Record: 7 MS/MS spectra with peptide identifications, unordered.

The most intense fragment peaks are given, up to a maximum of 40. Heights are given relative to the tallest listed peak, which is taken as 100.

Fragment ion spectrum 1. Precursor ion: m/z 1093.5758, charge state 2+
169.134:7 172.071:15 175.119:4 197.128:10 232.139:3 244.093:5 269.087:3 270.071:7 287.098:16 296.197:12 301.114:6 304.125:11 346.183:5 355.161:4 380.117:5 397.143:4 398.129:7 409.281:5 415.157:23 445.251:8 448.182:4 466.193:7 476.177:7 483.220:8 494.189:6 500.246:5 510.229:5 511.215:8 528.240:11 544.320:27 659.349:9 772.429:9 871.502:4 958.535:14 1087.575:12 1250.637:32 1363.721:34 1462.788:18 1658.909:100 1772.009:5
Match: NGDQLPVVLYESVIDVVNGR, 99%
Fragment matches:
| m/z | ion |
|---|---|
| 169.134 | internal PV-CO |
| 172.071 | b2 |
| 175.119 | y1 |
| 197.128 | internal PV |
| 232.139 | y2 |
| 244.093 | internal DQ |
| 269.087 | b3-H2O |
| 270.071 | b3-NH3 |
| 287.098 | b3 |
| 296.197 | internal PVV |
| 301.114 | internal GDQ |
| 346.183 | y3 |
| 397.143 | b4-H2O |
| 398.129 | b4-NH3 |
| 409.281 | internal LPVV |
| 415.157 | b4 |
| 445.251 | y4 |
| 500.246 | a5 |
| 510.229 | b5-H2O |
| 511.215 | b5-NH3 |
| 528.240 | b5 |
| 544.320 | y5 |
| 659.349 | y6 |
| 772.429 | y7 |
| 871.502 | y8 |
| 958.535 | y9 |
| 1087.575 | y10 |
| 1250.637 | y11 |
| 1363.721 | y12 |
| 1462.788 | y13 |
| 1658.909 | y15 |

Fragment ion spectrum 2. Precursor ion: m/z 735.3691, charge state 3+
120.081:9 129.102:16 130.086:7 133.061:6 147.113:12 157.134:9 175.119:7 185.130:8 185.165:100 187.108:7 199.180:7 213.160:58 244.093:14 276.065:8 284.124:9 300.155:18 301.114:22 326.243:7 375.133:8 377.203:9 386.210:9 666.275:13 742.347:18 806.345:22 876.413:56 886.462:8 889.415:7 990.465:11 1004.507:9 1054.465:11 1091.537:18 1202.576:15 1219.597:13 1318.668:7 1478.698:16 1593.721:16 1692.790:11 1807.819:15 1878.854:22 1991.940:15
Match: VIIADVDC[Carbamidomethyl]VQSKPIC[Carbamidomethyl]ETEK, 99%
Fragment matches:
| m/z | ion |
|---|---|
| 129.102 | y1-H2O |
| 130.086 | y1-NH3 |
| 147.113 | y1 |
| 157.134 | internal IA-CO |
| 185.130 | internal IA |
| 185.165 | a2 |
| 213.160 | b2 |
| 276.065 | internal DC[Carbamidomethyl] |
| 300.155 | internal IAD |
| 326.243 | b3 |
| 375.133 | internal VDC[Carbamidomethyl] |
| 377.203 | y3 |
| 666.275 | y5 |
| 876.413 | y7 |
| 1004.507 | y8 |
| 1091.537 | y9 |
| 1202.576 | y10-NH3 |
| 1219.597 | y10 |
| 1318.668 | y11 |
| 1478.698 | y12 |
| 1593.721 | y13 |
| 1692.790 | y14 |
| 1807.819 | y15 |
| 1878.854 | y16 |
| 1991.940 | y17 |

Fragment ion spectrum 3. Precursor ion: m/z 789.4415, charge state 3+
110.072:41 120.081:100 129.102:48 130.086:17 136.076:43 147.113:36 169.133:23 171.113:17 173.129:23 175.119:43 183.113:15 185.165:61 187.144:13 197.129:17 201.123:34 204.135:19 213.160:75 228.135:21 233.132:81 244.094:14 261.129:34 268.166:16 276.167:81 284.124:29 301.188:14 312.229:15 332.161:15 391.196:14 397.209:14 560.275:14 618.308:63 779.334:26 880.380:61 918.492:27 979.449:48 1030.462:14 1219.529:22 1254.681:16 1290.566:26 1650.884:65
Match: VLVFGTVPGEIYVFKVPSGETK, 90%
Fragment matches:
| m/z | ion |
|---|---|
| 120.081 | F immonium |
| 129.102 | y1-H2O |
| 130.086 | y1-NH3 |
| 136.076 | Y immonium |
| 147.113 | y1 |
| 185.165 | a2 |
| 213.160 | b2 |
| 261.129 | y5++ |
| 284.124 | internal PGE |
| 312.229 | b3 |
| 397.209 | internal PGEI |
| 560.275 | internal PGEIY |
| 618.308 | y6 |
| 1254.681 | y11 |
| 1650.884 | y15 |

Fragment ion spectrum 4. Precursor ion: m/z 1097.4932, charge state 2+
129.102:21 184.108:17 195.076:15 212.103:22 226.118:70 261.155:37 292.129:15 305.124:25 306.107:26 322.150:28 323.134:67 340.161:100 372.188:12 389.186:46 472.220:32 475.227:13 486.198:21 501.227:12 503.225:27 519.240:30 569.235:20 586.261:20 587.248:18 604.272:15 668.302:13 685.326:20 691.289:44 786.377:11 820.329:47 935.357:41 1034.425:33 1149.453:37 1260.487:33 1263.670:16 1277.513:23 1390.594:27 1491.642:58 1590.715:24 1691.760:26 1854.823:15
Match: NPQYTVTLQDVDEGDEENK, 99%
Fragment matches:
| m/z | ion |
|---|---|
| 129.102 | y1-H2O |
| 184.108 | a2 |
| 195.076 | b2-NH3 |
| 212.103 | b2 |
| 226.118 | internal PQ |
| 261.155 | y2 |
| 292.129 | internal QY |
| 322.150 | b3-H2O |
| 323.134 | b3-NH3 |
| 340.161 | b3 |
| 372.188 | y3-H2O |
| 475.227 | a4 |
| 486.198 | b4-NH3 |
| 501.227 | y4-H2O |
| 503.225 | b4 |
| 519.240 | y4 |
| 586.261 | b5-H2O |
| 587.248 | b5-NH3 |
| 604.272 | b5 |
| 685.326 | b6-H2O |
| 691.289 | y6 |
| 786.377 | b7-H2O |
| 820.329 | y7 |
| 935.357 | y8 |
| 1034.425 | y9 |
| 1149.453 | y10 |
| 1260.487 | y11-NH3 |
| 1277.513 | y11 |
| 1390.594 | y12 |
| 1491.642 | y13 |
| 1590.715 | y14 |
| 1691.760 | y15 |
| 1854.823 | y16 |

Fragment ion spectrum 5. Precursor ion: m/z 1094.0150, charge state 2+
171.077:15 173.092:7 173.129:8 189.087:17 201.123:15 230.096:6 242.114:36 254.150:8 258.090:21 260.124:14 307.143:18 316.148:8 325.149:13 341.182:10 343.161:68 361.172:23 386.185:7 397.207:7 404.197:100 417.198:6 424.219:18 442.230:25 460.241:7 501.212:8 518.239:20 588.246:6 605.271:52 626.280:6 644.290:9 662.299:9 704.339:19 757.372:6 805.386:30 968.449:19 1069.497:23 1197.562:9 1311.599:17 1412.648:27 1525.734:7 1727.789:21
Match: TSATVSDITNQTYTVSNPC[Carbamidomethyl]K, 99%
Fragment matches:
| m/z | ion |
|---|---|
| 171.077 | b2-H2O |
| 173.092 | internal AT |
| 173.129 | internal TV-CO |
| 189.087 | b2 |
| 201.123 | internal TV |
| 230.096 | internal PC[Carbamidomethyl]-CO |
| 242.114 | b3-H2O |
| 258.090 | internal PC[Carbamidomethyl] |
| 260.124 | b3 |
| 307.143 | y2 |
| 316.148 | internal SDI |
| 343.161 | b4-H2O |
| 361.172 | b4 |
| 386.185 | y3-H2O |
| 404.197 | y3 |
| 417.198 | internal SDIT |
| 442.230 | b5-H2O |
| 460.241 | b5 |
| 501.212 | y4-NH3 |
| 518.239 | y4 |
| 588.246 | y5-NH3 |
| 605.271 | y5 |
| 644.290 | b7-H2O |
| 662.299 | b7 |
| 704.339 | y6 |
| 757.372 | b8-H2O |
| 805.386 | y7 |
| 968.449 | y8 |
| 1069.497 | y9 |
| 1197.562 | y10 |
| 1311.599 | y11 |
| 1412.648 | y12 |
| 1525.734 | y13 |
| 1727.789 | y15 |

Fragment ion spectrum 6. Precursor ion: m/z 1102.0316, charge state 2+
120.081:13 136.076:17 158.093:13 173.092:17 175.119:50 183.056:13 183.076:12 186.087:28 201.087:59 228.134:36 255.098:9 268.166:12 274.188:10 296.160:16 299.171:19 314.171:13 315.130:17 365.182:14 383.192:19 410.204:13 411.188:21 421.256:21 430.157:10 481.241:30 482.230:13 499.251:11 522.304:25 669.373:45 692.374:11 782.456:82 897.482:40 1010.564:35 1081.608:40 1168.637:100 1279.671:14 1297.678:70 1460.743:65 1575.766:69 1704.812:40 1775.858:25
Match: EALNAEDYESALDIFTFVR, 99%
Fragment matches:
| m/z | ion |
|---|---|
| 120.081 | F immonium |
| 136.076 | Y immonium |
| 158.093 | y1-NH3 |
| 173.092 | a2 |
| 175.119 | y1 |
| 183.076 | b2-H2O |
| 186.087 | internal NA |
| 201.087 | b2 |
| 228.134 | internal LN |
| 274.188 | y2 |
| 296.160 | b3-H2O |
| 299.171 | internal ALN |
| 314.171 | b3 |
| 315.130 | internal NAE |
| 410.204 | b4-H2O |
| 411.188 | b4-NH3 |
| 421.256 | y3 |
| 430.157 | internal NAED |
| 481.241 | b5-H2O |
| 482.230 | b5-NH3 |
| 499.251 | b5 |
| 522.304 | y4 |
| 669.373 | y5 |
| 782.456 | y6 |
| 897.482 | y7 |
| 1010.564 | y8 |
| 1081.608 | y9 |
| 1168.637 | y10 |
| 1279.671 | y11-H2O |
| 1297.678 | y11 |
| 1460.743 | y12 |
| 1575.766 | y13 |
| 1704.812 | y14 |
| 1775.858 | y15 |

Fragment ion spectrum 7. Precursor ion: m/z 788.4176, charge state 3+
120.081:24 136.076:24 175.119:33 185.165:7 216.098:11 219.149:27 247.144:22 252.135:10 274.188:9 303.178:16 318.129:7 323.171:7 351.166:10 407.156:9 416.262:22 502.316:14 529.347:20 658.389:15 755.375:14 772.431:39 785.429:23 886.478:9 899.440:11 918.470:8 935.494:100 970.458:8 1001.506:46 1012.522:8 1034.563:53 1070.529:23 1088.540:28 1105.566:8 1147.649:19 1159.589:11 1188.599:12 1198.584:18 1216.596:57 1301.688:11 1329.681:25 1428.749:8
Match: VFVRPADTDSQLVYNEILQR, 99%
Fragment matches:
| m/z | ion |
|---|---|
| 120.081 | F immonium |
| 136.076 | Y immonium |
| 175.119 | y1 |
| 216.098 | internal SQ |
| 219.149 | a2 |
| 247.144 | b2 |
| 303.178 | y2 |
| 407.156 | internal YNE |
| 416.262 | y3 |
| 502.316 | b4 |
| 529.347 | y4 |
| 658.389 | y5 |
| 772.431 | y6 |
| 785.429 | b7 |
| 886.478 | b8 |
| 918.470 | y7-NH3 |
| 935.494 | y7 |
| 1001.506 | b9 |
| 1034.563 | y8 |
| 1070.529 | b10-H2O |
| 1088.540 | b10 |
| 1147.649 | y9 |
| 1188.599 | a11 |
| 1198.584 | b11-H2O |
| 1216.596 | b11 |
| 1301.688 | a12 |
| 1329.681 | b12 |
| 1428.749 | b13 |

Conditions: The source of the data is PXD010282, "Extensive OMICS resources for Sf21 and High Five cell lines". Organisms in this study: Spodoptera frugiperda and Trichoplusia ni. Proteins were cut into peptides with trypsin. Where isotope peaks gave a fragment's charge, it was converted to its singly charged m/z.